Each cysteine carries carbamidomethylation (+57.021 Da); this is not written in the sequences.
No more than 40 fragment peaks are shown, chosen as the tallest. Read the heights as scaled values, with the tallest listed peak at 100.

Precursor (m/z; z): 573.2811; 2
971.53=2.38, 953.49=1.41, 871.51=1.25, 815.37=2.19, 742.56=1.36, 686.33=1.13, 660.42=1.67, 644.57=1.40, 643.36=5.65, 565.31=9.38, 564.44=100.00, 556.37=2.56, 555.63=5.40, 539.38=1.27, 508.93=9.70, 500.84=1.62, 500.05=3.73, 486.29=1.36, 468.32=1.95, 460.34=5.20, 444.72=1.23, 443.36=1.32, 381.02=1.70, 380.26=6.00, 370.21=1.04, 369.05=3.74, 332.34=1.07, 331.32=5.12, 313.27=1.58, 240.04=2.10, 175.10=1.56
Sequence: EQEVAEERR
Estimated confidence: very high
Chemical formula: C45H76N16O19
Calculated monoisotopic mass: 1144.5473 Da
Precursor mass error: +0.3 ppm
Intensity explained: 79%
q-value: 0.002
Species: Homo sapiens
Observed mass: 1144.548 Da
Fragment matches: b2-H2O (240.04) | y2 (331.32) | y6(2+) (380.26) | y3 (460.34) | b4-H2O (468.32) | b4 (486.29) | y8-H2O(2+) (500.05) | y8(2+) (508.93) | p-H2O(2+) (564.44) | y5-NH3 (643.36) | b6 (686.33) | b7 (815.37) | b8-H2O (953.49) | b8 (971.53)

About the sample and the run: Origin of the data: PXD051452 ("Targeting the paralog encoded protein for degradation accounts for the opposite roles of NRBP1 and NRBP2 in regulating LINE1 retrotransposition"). The sample was prepared from Homo sapiens. The sample was digested using trypsin. Fragment masses are of low resolution, good to about 0.5 m/z.